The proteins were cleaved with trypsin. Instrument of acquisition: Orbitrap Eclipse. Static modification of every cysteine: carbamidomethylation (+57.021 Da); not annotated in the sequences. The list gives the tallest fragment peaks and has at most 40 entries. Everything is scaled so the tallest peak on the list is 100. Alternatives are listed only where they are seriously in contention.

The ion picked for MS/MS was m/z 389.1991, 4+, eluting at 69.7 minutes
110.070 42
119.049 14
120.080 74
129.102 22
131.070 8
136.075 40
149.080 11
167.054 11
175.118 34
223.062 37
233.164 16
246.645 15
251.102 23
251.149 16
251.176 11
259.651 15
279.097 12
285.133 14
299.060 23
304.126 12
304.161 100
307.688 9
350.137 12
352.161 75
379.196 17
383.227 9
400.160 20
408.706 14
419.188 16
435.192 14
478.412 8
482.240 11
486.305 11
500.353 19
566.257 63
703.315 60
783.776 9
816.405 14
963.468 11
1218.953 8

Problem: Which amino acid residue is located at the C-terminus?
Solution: The residue is arginine (R).

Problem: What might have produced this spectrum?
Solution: LKDYAFIHFDER [99%]

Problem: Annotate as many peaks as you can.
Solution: {"H immonium": 110.070, "F immonium": 120.080, "Y immonium": 136.075, "y1": 175.118, "int. DY-CO": 251.102, "int. IH": 251.149, "int. DY": 279.097, "int. HF": 285.133, "y2": 304.161, "int. DYA": 350.137, "y5^2": 352.161, "b9^3": 379.196, "int. HFD": 400.160, "y6^2": 408.706, "y3": 419.188, "y7^2": 482.240, "y4": 566.257, "y5": 703.315, "y6": 816.405, "y7": 963.468}